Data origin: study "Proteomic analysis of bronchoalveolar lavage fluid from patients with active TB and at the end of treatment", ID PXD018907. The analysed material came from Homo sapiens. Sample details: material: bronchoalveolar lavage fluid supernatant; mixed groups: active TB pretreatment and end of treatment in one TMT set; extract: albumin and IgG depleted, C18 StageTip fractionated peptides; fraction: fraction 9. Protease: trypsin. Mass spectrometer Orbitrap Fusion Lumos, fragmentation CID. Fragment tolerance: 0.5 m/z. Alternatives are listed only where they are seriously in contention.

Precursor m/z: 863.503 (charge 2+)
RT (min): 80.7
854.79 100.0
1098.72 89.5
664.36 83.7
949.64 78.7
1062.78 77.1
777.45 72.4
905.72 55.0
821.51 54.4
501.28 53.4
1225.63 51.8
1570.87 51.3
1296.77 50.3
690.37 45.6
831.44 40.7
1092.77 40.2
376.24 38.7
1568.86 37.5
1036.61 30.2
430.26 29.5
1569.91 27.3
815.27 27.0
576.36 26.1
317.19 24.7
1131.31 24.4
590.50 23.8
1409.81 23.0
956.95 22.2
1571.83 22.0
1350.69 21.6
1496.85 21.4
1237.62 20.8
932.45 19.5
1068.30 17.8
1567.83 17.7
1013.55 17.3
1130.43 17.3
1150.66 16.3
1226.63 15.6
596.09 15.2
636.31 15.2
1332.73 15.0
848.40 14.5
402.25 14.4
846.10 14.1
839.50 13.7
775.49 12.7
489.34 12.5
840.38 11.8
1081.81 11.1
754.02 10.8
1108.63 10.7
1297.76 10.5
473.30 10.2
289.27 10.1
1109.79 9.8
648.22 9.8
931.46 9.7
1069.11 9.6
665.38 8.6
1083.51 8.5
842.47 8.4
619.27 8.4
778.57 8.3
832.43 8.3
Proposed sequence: (+229.16)-SIAYLQMNSLK(+229.16) [high]
Theoretical neutral mass: 1724.9901 Da
Share of listed intensity explained: 59%
Bonds covered: 10 of 10
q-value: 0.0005
Protein's organism: Homo sapiens
Neutral mass: 1724.991 Da
Residues whose order the peaks leave open: none
Annotated peaks: 854.79 p-H2O^2; 664.36 b4; 949.64 y6; 1062.78 y7; 777.45 b5; 821.51 y5; 501.28 b3; 1225.63 y8; 1296.77 y9; 690.37 y4; 376.24 y1; 1036.61 b7; 430.26 b2; 576.36 y3; 317.19 b1; 1409.81 y10; 1350.69 b10; 1237.62 b9; 932.45 y6-NH3; 1150.66 b8; 1226.63 y8 13C; 636.31 a4; 1332.73 b10-H2O; 402.25 a2; 489.34 y2; 1297.76 y9 13C; 473.30 a3; 289.27 a1; 931.46 y6-H2O; 665.38 b4 13C; 778.57 b5 13C